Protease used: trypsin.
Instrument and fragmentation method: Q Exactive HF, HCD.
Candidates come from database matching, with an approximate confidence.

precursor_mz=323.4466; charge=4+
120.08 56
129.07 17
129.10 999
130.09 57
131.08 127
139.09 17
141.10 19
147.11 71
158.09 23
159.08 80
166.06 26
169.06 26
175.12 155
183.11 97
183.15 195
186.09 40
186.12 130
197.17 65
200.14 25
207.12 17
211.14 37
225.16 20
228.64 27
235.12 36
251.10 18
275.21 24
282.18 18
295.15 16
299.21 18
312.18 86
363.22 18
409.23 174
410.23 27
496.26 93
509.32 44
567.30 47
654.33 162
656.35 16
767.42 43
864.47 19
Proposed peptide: KLGKPISASPHR, probability 99%
Formula: C57H99N19O15 | Share of listed intensity explained: 28% | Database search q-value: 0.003 | Protein match: Cystathionine beta-synthase (CBS, A0A8V0Y6C9) | Protein positions: 83-94 | Measured neutral mass: 1289.757 Da
Marked peaks:
ion	m/z
y_1	175.12
y_2	312.18
y_3	409.23
y_4	496.26
y_5	567.30
y_6	654.33
y_7	767.42
y_8	864.47
b_3	299.21
y_1-NH3	158.09
y_2-NH3	295.15
b_2-NH3	225.16
b_3-NH3	282.18
b_3-H2O^2	141.10